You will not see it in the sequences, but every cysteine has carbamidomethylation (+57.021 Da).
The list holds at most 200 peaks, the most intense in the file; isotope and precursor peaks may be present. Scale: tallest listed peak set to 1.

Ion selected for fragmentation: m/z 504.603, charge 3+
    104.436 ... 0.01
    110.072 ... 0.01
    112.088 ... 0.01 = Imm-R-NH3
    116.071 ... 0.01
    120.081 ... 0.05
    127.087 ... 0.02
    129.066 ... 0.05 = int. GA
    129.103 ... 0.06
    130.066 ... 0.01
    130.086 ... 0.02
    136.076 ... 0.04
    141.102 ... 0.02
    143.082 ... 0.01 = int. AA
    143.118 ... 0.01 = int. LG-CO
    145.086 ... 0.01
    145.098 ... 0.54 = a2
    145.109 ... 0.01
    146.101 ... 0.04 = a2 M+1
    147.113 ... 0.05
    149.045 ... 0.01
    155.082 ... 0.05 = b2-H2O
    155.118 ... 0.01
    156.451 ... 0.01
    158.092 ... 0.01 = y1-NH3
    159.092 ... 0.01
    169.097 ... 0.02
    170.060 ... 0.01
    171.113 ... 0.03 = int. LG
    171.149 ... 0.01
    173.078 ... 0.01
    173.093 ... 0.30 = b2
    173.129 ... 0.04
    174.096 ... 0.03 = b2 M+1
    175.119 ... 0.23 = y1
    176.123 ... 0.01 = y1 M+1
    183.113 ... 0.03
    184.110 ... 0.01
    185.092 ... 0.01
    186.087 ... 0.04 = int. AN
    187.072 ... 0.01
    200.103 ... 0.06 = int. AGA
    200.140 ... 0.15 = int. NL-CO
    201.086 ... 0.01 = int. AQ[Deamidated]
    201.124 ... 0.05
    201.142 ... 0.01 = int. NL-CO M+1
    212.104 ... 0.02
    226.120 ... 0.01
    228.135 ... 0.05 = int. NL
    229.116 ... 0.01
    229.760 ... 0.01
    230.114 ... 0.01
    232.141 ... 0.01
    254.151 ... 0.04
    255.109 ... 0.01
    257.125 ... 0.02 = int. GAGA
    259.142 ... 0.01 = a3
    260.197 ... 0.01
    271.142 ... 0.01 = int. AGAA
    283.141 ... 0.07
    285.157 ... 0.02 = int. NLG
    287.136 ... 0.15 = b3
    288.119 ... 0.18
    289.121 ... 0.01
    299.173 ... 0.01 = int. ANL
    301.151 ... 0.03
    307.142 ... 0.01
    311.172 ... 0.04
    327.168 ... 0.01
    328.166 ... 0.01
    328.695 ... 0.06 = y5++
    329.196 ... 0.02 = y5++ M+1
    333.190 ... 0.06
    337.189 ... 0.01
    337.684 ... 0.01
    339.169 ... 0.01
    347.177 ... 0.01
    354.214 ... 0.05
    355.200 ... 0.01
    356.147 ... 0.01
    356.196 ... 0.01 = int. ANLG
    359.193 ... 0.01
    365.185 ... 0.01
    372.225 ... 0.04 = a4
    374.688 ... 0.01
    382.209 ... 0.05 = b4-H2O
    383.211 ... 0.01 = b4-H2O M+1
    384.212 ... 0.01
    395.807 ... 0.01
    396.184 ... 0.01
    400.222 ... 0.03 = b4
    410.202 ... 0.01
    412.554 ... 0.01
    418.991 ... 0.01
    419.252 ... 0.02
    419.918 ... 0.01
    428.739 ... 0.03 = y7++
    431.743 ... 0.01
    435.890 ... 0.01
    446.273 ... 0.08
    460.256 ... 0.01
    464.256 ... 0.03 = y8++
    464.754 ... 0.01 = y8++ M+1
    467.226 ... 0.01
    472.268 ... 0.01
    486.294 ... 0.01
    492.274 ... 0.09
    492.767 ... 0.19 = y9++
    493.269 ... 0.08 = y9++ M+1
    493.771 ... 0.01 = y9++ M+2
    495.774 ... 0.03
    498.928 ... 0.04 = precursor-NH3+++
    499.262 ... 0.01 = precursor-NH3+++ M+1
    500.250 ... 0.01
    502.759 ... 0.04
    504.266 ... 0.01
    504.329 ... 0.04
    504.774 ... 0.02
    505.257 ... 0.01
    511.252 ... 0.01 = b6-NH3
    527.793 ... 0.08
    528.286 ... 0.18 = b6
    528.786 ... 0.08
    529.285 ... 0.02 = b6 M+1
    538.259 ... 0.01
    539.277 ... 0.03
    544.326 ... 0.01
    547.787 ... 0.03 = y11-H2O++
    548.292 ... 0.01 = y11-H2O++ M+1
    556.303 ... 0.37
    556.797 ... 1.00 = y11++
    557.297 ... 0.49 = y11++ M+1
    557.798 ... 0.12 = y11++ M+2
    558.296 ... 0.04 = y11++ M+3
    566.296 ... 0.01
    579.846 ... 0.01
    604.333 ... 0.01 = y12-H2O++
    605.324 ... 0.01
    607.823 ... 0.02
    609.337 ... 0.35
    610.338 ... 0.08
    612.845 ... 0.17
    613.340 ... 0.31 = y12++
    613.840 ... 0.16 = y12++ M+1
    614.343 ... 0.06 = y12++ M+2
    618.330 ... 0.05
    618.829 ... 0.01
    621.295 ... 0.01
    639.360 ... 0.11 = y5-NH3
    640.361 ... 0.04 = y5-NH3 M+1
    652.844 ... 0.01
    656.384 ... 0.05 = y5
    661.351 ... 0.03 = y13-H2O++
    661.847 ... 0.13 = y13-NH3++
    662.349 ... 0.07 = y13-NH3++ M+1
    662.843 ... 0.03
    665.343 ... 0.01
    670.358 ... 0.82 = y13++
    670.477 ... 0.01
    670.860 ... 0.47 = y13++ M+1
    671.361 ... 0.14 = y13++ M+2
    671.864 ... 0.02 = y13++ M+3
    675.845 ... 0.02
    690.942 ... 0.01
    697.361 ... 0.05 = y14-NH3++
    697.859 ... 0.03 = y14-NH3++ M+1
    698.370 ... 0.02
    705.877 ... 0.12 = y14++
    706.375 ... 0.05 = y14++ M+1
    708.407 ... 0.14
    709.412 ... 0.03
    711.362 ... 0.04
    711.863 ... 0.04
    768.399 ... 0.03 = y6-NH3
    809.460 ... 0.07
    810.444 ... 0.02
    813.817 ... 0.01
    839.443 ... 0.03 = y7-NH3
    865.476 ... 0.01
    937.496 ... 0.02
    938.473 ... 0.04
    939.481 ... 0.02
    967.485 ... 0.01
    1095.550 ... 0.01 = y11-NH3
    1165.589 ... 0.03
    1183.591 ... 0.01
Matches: {"TANLGAGAAQ[Deamidated]PLRDR": "secure, 99%"}
Chemical formula: C62H106N22O22; Bonds covered: 9 of 14; Protein: Apolipoprotein E (Apoe, P08226); Location: 202-216; Neutral mass: 1510.787 Da; Residues whose order the peaks leave open: G5-A6, A9-Q10, P11-D14

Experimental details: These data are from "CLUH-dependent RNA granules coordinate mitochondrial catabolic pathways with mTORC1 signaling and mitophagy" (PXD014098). The sample was obtained from Mus musculus. Conditions of this sample: material: primary hepatocytes; genotype: liver-specific Cluh knockout. The peptides result from digestion with trypsin. Instrument = Q Exactive; fragmentation = HCD.